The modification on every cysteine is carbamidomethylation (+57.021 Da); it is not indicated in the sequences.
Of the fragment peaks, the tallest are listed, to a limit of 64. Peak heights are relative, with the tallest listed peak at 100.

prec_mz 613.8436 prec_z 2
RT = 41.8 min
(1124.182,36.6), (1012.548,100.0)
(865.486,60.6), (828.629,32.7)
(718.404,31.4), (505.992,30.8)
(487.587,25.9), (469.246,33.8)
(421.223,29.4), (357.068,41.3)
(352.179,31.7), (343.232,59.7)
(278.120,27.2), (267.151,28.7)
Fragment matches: 343.232 [y_3]; 718.404 [y_6]; 865.486 [y_7]; 1012.548 [y_8]
Peptide call: TLFFDFLPVK
Est. probability: 90%
Modifications: none
Elemental formula: C63H91N11O14
Precursor mass error: -1.7 ppm
Matched intensity: 44%
Bond coverage: 4 of 9
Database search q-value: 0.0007
Source protein: GTP-binding protein (MXAN_2694, Q1D8W2)
Order taken from the database: T1-L2, D5-L7, P8-K10

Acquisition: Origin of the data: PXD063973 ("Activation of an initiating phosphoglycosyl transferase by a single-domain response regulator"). Source species: Myxococcus xanthus DK 1622. Sample conditions: strain: DK1622 background; material: cells. The protein sample was treated with trypsin for digestion. How were the spectra acquired? On Orbitrap Exploris 480, using HCD.